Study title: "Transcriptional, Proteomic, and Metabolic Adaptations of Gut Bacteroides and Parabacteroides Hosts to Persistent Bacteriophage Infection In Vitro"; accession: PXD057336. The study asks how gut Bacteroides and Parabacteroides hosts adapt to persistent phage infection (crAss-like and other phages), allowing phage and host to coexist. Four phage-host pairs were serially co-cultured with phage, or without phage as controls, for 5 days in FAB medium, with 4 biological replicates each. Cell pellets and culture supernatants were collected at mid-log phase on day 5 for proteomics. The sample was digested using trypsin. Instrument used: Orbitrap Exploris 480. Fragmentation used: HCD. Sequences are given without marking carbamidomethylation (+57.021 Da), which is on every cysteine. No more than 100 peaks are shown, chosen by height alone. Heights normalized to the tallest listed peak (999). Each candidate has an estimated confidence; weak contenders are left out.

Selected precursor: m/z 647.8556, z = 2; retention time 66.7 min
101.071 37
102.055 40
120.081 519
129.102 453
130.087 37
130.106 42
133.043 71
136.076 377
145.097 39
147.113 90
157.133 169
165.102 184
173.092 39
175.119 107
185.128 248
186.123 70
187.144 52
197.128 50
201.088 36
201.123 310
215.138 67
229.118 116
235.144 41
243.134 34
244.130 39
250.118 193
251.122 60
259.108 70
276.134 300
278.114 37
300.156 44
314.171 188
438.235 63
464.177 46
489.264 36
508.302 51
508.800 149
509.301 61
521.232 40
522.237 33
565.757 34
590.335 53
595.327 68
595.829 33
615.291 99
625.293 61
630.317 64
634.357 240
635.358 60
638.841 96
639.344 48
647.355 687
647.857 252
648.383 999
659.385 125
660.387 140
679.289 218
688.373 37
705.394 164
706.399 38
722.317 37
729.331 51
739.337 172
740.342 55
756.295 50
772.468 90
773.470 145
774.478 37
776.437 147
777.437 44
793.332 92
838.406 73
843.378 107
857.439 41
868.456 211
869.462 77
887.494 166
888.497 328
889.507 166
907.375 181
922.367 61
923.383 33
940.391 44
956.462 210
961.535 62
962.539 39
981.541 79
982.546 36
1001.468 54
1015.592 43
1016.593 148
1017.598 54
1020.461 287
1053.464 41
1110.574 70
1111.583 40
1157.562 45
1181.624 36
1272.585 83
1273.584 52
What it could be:
  LAELYAPVYQK | confident
Modifications: none | Chemical formula: C62H95N13O17 | Theoretical neutral mass: 1293.6969 Da | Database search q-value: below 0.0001
Peak annotations: 101.071 -> imm. Q; 102.055 -> imm. E; 129.102 -> y(1)-18; 130.087 -> y(1)-17; 130.106 -> y(1)-18 isotope; 136.076 -> imm. Y; 147.113 -> y(1); 157.133 -> a(2); 185.128 -> b(2); 314.171 -> b(3); 438.235 -> y(3); 634.357 -> y(5); 635.358 -> y(5) isotope; 647.857 -> precursor^2; 688.373 -> y(6)-17; 705.394 -> y(6); 706.399 -> y(6) isotope; 868.456 -> y(7); 869.462 -> y(7) isotope; 981.541 -> y(8); 982.546 -> y(8) isotope; 1110.574 -> y(9); 1111.583 -> y(9) isotope; 1181.624 -> y(10)
Apparently also in the isolation window: DLAAGKIDGVYVNSEYAR (3+, m/z 647.66): 175.119 -> y(1); 229.118 -> b(2); 300.156 -> b(3); 625.293 -> y(5); 739.337 -> y(6); 838.406 -> y(7); 1001.468 -> y(8); 1157.562 -> y(10); 1272.585 -> y(11)